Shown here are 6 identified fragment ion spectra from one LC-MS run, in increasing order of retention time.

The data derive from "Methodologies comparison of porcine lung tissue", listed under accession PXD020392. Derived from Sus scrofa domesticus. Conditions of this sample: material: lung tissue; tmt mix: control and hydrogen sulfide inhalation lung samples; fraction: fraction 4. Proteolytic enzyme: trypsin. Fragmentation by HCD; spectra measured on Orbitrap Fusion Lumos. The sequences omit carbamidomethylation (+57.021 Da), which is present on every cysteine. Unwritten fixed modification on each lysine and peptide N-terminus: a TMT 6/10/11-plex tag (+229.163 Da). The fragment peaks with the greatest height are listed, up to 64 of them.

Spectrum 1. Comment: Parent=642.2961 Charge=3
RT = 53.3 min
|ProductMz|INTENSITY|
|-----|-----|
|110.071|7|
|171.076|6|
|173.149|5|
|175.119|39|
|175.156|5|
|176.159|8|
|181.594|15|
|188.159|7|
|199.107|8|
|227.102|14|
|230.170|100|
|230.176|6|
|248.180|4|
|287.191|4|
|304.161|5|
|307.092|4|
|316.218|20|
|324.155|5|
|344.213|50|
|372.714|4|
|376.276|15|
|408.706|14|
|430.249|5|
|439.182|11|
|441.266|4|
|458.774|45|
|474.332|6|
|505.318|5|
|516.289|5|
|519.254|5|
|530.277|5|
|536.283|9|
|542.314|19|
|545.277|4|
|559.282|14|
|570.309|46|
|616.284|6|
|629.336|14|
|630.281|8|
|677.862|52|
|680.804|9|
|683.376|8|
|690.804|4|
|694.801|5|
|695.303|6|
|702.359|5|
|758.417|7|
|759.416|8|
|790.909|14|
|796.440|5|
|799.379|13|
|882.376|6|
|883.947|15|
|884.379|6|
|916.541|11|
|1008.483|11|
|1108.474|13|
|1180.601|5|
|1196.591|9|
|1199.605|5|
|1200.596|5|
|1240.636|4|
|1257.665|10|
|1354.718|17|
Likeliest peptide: AEDRDPEGCEPYTR at M+1
P(correct): 99%
Other possibilities: -
Annotation: 230.170 intact tag, 175.119 y1, 408.706 b5^2, 1108.474 y9, 799.379 b5-17, 536.283 y4, 630.281 b9^2, 695.303 b10^2 M+1, 882.376 y7, 519.254 y4-17, 694.801 b10^2, 430.249 b2, 545.277 b3

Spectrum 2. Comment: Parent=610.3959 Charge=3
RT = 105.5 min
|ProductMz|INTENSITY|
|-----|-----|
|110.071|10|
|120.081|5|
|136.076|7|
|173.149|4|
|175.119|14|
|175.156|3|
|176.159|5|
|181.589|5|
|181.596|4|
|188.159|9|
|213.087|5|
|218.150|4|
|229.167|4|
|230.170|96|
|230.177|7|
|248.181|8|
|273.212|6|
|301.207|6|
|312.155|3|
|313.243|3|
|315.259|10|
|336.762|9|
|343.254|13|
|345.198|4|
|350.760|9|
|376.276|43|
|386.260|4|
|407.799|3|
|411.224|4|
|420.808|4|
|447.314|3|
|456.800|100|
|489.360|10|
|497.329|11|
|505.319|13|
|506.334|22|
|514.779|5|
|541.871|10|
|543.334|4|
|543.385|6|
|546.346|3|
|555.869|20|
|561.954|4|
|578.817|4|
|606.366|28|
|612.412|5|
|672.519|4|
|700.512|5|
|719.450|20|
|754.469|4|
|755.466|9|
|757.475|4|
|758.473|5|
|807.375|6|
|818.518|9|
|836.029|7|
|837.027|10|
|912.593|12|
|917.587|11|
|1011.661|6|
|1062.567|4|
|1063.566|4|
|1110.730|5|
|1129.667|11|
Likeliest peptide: LKPDVVITEK
P(correct): 99%
Other possibilities: -
Annotation: 456.800 b4^2, 230.170 intact tag, 376.276 y1, 606.366 y3, 506.334 b5^2, 555.869 b6^2, 719.450 y4, 343.254 b1, 505.319 y2, 912.593 b4, 917.587 y6, 497.329 b5-18^2, 1129.667 y8, 315.259 a1, 350.760 b2^2, 818.518 y5, 1011.661 b5, 700.512 b2, 213.087 int PD, 612.412 b7^2, 1110.730 b6, 672.519 a2, 411.224 int PDVV, 312.155 int PDV

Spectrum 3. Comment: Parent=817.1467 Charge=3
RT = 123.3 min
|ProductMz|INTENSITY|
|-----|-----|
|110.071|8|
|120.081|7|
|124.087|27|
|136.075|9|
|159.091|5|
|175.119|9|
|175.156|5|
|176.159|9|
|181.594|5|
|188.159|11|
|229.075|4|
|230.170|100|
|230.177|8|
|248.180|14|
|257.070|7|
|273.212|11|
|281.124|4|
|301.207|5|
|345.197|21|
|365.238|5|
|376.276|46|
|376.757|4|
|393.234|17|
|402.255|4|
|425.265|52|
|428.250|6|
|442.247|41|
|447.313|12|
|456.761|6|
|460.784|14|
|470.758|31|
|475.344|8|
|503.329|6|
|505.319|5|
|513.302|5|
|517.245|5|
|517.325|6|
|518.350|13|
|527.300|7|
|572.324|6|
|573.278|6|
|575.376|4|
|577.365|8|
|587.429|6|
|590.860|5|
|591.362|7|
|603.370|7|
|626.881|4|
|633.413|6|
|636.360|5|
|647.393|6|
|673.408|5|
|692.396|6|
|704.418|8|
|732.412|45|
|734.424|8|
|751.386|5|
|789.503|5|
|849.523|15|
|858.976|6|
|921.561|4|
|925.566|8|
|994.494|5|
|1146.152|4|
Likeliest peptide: ATLTGLRPGTEYGIGVSAVK at M+1
P(correct): 90%
Other possibilities: -
Annotation: 230.170 intact tag, 376.276 y1, 273.212 a1, 136.075 imm Y, 475.344 y2, 925.566 b7-17, 633.413 y4, 858.976 b15^2, 301.207 b1, 789.503 y6, 673.408 b5, 402.255 b2

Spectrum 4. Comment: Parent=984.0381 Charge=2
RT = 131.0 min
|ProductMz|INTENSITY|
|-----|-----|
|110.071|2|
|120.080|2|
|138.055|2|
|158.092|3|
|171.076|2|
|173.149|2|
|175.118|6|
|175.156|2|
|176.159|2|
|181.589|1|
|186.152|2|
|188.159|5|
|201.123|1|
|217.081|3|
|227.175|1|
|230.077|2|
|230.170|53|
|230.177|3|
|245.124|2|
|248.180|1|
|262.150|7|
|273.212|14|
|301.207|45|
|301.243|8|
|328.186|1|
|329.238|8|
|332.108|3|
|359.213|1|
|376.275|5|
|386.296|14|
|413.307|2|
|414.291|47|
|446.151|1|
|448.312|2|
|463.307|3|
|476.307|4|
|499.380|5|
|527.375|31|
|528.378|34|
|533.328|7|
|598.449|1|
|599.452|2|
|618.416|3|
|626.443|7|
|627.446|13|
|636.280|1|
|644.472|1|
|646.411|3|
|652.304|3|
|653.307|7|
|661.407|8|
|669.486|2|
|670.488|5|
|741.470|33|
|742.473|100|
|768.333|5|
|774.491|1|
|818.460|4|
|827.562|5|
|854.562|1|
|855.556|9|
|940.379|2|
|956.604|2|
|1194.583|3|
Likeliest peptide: VFGIGDCTNLPTSK
P(correct): 90%
Other possibilities: -
Annotation: 230.170 intact tag, 661.407 y4, 301.243 a1, 329.238 b1, 533.328 b3, 376.275 y1, 818.460 b6, 476.307 b2, 463.307 y2, 646.411 b4, 618.416 a4, 120.080 imm F, 448.312 a2, 774.491 y5

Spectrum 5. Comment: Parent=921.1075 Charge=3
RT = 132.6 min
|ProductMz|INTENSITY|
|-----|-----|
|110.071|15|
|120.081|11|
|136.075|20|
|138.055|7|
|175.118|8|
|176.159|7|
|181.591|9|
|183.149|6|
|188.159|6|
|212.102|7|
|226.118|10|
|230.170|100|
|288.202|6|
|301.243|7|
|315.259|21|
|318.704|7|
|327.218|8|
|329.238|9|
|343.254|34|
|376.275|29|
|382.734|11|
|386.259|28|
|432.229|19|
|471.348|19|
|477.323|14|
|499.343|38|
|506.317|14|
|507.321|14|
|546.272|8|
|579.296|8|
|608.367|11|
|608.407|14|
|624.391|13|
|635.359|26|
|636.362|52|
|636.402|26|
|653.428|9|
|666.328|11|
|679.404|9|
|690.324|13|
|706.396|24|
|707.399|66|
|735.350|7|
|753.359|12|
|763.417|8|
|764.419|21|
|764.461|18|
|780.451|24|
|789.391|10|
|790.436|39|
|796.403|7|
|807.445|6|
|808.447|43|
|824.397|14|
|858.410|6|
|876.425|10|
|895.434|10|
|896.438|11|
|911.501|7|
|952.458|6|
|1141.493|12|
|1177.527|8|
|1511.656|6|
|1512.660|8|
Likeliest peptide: SDFSSAAGQGYCQGGFSAEFTK at M+1
P(correct): 99%
Other possibilities: -
Annotation: 230.170 intact tag, 808.447 y5-17 M+1, 376.275 y1, 136.075 imm Y, 432.229 b2, 477.323 y2, 824.397 b6, 624.391 y3, 753.359 b5, 896.438 b7 M+1, 120.081 imm F, 666.328 b4, 895.434 b7, 579.296 b3, 911.501 y6, 796.403 a6, 735.350 b5-18, 807.445 y5-17, 952.458 b8

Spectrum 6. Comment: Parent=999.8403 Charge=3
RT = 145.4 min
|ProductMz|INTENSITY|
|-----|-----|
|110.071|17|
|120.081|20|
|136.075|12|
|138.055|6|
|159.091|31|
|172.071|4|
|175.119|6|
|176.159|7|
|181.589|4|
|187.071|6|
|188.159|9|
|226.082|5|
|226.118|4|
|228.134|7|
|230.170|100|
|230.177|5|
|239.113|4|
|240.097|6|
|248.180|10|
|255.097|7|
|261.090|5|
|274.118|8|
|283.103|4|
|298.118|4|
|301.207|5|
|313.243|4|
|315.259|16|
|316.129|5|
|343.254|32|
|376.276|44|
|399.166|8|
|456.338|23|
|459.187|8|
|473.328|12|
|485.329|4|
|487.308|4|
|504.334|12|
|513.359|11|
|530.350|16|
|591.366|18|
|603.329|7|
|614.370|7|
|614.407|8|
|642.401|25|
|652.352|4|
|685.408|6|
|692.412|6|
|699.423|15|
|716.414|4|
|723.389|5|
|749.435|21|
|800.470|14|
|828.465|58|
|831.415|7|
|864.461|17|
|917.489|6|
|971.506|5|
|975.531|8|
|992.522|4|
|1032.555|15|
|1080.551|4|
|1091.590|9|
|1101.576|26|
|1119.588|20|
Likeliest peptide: ILGEGEFGSVMEGNLNQQDGTSQK at M+1
P(correct): 98%
Other possibilities: -
Source protein: Tyrosine-protein kinase Mer (MERTK, A0A0B8RVQ2)
Residues: 591-614
Annotation: 230.170 intact tag, 828.465 b6, 376.276 y1, 343.254 b1, 1101.576 b9-18, 642.401 b4, 456.338 b2, 749.435 y5, 1119.588 b9, 120.081 imm F, 591.366 y3, 864.461 y6, 315.259 a1, 1032.555 b8, 699.423 b5, 800.470 a6, 504.334 y2, 513.359 b3, 1091.590 a9, 975.531 b7, 614.407 a4, 228.134 int NL, 692.412 y4, 187.071 int GE, 261.090 int ME, 487.308 y2-17, 172.071 int GN, 992.522 y7